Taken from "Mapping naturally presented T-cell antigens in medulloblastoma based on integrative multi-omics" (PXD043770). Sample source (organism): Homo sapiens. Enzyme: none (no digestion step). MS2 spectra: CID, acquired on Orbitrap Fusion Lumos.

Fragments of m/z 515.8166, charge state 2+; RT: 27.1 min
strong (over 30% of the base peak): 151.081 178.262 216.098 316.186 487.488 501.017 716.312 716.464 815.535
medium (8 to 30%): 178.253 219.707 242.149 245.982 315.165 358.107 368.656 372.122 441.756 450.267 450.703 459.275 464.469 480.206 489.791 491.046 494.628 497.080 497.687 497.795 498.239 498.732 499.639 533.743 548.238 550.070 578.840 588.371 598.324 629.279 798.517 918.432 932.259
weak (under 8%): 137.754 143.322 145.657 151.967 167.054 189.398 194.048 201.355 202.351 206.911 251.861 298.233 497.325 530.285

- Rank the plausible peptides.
  SQVKSKLQI
Reliability: confident

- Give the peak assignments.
  216.10,b2
242.15,y2-H2O
315.17,b3
441.76,b8-NH3++
450.27,b8++
588.37,y5
716.46,y6
815.54,y7